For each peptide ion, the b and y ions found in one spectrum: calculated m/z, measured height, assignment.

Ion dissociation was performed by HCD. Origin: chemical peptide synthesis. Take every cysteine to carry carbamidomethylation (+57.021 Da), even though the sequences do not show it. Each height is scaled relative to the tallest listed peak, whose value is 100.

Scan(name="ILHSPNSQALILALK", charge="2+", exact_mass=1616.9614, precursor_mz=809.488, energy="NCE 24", mz_values=np.array([147.113, 227.175, 260.197, 331.234, 364.234, 444.318, 451.266, 474.749, 531.291, 557.402, 584.358, 587.833, 627.874, 644.375, 679.893, 696.404, 741.523, 752.946, 877.453, 948.490, 956.614, 1061.574, 1167.710, 1174.658, 1254.742, 1287.742, 1358.779, 1391.801, 1471.863]), intensity_values=np.array([12, 7, 13, 7, 33, 9, 32, 1, 3, 3, 1, 7, 2, 3, 8, 100, 2, 14, 2, 3, 1, 5, 55, 7, 34, 6, 4, 3, 1]), annotation=["y1", "b2", "y2", "y3", "b3", "y4", "b4", "b9 2+", "b10 2+", "y5", "y11 2+", "b11 2+", "y12 2+", "b12 2+", "b13 2+", "y13 2+", "y7", "y14 2+", "b8", "b9", "y9", "b10", "y11", "b11", "y12", "b12", "b13", "y13", "b14"])

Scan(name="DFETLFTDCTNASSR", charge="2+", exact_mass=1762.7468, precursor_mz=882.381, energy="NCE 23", mz_values=np.array([175.119, 262.151, 263.103, 349.183, 392.145, 420.220, 493.193, 534.263, 579.746, 606.277, 635.311, 636.288, 686.812, 751.333, 753.345, 795.341, 854.393, 910.368, 969.420, 1011.416, 1129.451, 1158.484, 1230.498, 1271.568, 1372.616, 1415.578, 1501.659]), intensity_values=np.array([3, 9, 16, 18, 16, 8, 28, 11, 4, 36, 11, 4, 10, 10, 26, 16, 12, 40, 3, 80, 2, 100, 1, 17, 11, 4, 1]), annotation=["y1", "y2", "b2", "y3", "b3", "y4", "b4", "y5", "y10 2+", "b5", "y6", "y11 2+", "y12 2+", "y13 2+", "b6", "y7", "b7", "y8", "b8", "y9", "b9", "y10", "b10", "y11", "y12", "b12", "y13"])

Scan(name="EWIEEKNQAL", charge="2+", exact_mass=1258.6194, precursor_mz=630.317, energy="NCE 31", mz_values=np.array([132.102, 203.139, 316.129, 445.241, 573.336, 702.378, 815.393, 831.421, 929.436, 944.505]), intensity_values=np.array([38, 29, 100, 10, 40, 45, 10, 99, 8, 60]), annotation=["y1", "y2", "b2", "y4", "y5", "y6", "b6", "y7", "b7", "y8"])

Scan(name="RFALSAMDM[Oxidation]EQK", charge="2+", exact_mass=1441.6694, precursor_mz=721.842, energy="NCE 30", mz_values=np.array([147.113, 275.171, 375.214, 389.207, 404.214, 446.721, 488.298, 520.239, 551.249, 575.330, 646.367, 666.276, 777.408, 797.317, 868.354, 892.435, 955.386, 1039.470, 1168.513, 1286.576, 1296.571]), intensity_values=np.array([37, 32, 6, 3, 8, 8, 21, 6, 30, 11, 20, 6, 32, 3, 4, 100, 4, 14, 38, 4, 18]), annotation=["y1", "y2", "b3", "b7 2+", "y3", "b8 2+", "b4", "b9 2+", "y4", "b5", "b6", "y5", "b7", "y6", "y7", "b8", "y8", "b9", "b10", "y11", "b11"])

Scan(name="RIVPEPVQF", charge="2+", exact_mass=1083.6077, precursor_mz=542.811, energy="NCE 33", mz_values=np.array([166.086, 233.660, 270.192, 294.145, 298.182, 346.708, 369.261, 490.266, 595.356, 692.409, 716.361, 791.477, 919.536]), intensity_values=np.array([18, 2, 1, 12, 4, 6, 18, 5, 100, 5, 1, 49, 11]), annotation=["y1", "b4 2+", "b2", "y2", "b5 2+", "b6 2+", "b3", "y4", "b5", "b6", "y6", "b7", "b8"])

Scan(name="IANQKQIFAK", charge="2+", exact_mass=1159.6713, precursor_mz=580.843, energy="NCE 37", mz_values=np.array([147.113, 185.128, 218.150, 299.171, 365.218, 367.732, 427.230, 431.761, 472.272, 478.302, 488.782, 524.301, 555.325, 606.361, 683.383, 734.456, 796.468, 862.515, 976.557, 1014.573, 1047.595]), intensity_values=np.array([100, 67, 89, 21, 77, 11, 15, 7, 7, 39, 29, 63, 10, 55, 59, 72, 20, 22, 34, 3, 19]), annotation=["y1", "b2", "y2", "b3", "y3", "y6 2+", "b4", "y7 2+", "b8 2+", "y4", "y8 2+", "y9 2+", "b5", "y5", "b6", "y6", "b7", "y7", "y8", "b9", "y9"])

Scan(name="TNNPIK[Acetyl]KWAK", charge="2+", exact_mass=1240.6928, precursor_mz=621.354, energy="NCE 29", mz_values=np.array([147.113, 216.098, 218.150, 330.141, 404.229, 456.787, 513.808, 532.324, 540.278, 570.830, 702.430, 710.383, 815.514, 912.567, 1024.557, 1026.609, 1095.595]), intensity_values=np.array([29, 74, 14, 17, 17, 35, 57, 16, 3, 9, 20, 9, 9, 100, 12, 31, 10]), annotation=["y1", "b2", "y2", "b3", "y3", "y7 2+", "y8 2+", "y4", "b5", "y9 2+", "y5", "b6", "y6", "y7", "b8", "y8", "b9"])

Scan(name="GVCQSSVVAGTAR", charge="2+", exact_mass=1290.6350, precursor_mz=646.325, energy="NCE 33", mz_values=np.array([157.097, 175.119, 246.156, 317.128, 347.204, 404.225, 475.262, 532.218, 568.280, 574.331, 673.399, 760.431, 847.463, 975.522, 1135.552]), intensity_values=np.array([11, 7, 5, 22, 4, 26, 46, 3, 11, 61, 28, 55, 100, 43, 14]), annotation=["b2", "y1", "y2", "b3", "y3", "y4", "y5", "b5", "y11 2+", "y6", "y7", "y8", "y9", "y10", "y11"])

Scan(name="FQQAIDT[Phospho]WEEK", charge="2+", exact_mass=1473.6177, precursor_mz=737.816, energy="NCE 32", mz_values=np.array([147.113, 276.134, 404.193, 405.198, 475.230, 591.277, 887.318, 1000.402, 1071.439]), intensity_values=np.array([33, 100, 38, 11, 16, 35, 16, 24, 38]), annotation=["y1", "b2", "b3", "y3", "b4", "y4", "y6", "y7", "y8"])

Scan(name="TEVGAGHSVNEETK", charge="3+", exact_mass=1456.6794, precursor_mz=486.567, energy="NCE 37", mz_values=np.array([147.113, 231.098, 248.160, 377.203, 472.228, 500.738, 506.246, 536.257, 564.768, 614.302, 620.289, 719.357, 806.389, 943.448, 1000.469, 1071.506, 1081.491, 1128.528]), intensity_values=np.array([37, 100, 64, 11, 25, 12, 10, 11, 37, 20, 24, 23, 59, 6, 11, 3, 2, 6]), annotation=["y1", "b2", "y2", "y3", "y8 2+", "y9 2+", "y4", "y10 2+", "y11 2+", "y12 2+", "y5", "y6", "y7", "y8", "y9", "y10", "b11", "y11"])

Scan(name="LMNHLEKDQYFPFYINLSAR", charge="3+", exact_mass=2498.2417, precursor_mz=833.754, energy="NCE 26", mz_values=np.array([175.119, 245.132, 333.188, 446.272, 491.245, 496.234, 540.795, 555.274, 560.315, 609.318, 614.330, 636.806, 673.399, 710.340, 738.360, 758.866, 832.401, 836.462, 866.455, 913.932, 945.973, 970.474, 981.482, 983.531, 1002.515, 1071.044, 1080.584, 1109.541, 1128.066, 1227.652, 1272.604, 1390.715, 1419.673]), intensity_values=np.array([2, 8, 3, 2, 1, 4, 55, 5, 12, 7, 17, 16, 15, 53, 14, 9, 8, 23, 3, 6, 3, 2, 4, 13, 3, 2, 100, 3, 3, 11, 7, 1, 14]), annotation=["y1", "b2", "y3", "y4", "b8 2+", "b4", "y9 2+", "b9 2+", "y5", "b5", "y10 2+", "b10 2+", "y6", "b11 2+", "b6", "b12 2+", "b13 2+", "y7", "b7", "b14 2+", "y15 2+", "b15 2+", "b8", "y8", "y16 2+", "y17 2+", "y9", "b9", "y18 2+", "y10", "b10", "y11", "b11"])

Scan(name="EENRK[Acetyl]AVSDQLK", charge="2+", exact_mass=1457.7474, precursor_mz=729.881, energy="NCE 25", mz_values=np.array([147.113, 260.197, 388.255, 503.282, 590.314, 600.286, 600.838, 656.828, 665.360, 770.379, 869.448, 1071.506, 1199.565, 1312.649]), intensity_values=np.array([32, 28, 71, 9, 35, 35, 100, 35, 37, 14, 53, 100, 43, 58]), annotation=["y1", "y2", "y3", "y4", "y5", "b10 2+", "y10 2+", "b11 2+", "y11 2+", "b6", "b7", "b9", "b10", "b11"])

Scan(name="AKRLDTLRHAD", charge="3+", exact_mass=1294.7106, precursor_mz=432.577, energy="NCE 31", mz_values=np.array([134.045, 178.624, 200.139, 205.082, 292.679, 306.167, 342.141, 343.203, 356.240, 356.690, 399.745, 414.204, 470.746, 477.796, 498.242, 546.325, 548.797, 581.844, 584.352, 611.326, 612.844, 685.399, 712.374, 798.483, 827.401, 940.485, 954.584]), intensity_values=np.array([18, 1, 2, 30, 18, 3, 10, 3, 4, 48, 2, 4, 2, 62, 24, 100, 23, 12, 46, 11, 29, 3, 14, 2, 2, 1, 4]), annotation=["y1", "b3 2+", "b2", "y2", "b5 2+", "y5 2+", "y3", "b6 2+", "b3", "y6 2+", "b7 2+", "y7 2+", "y8 2+", "b8 2+", "y4", "b9 2+", "y9 2+", "b10 2+", "b5", "y5", "y10 2+", "b6", "y6", "b7", "y7", "y8", "b8"])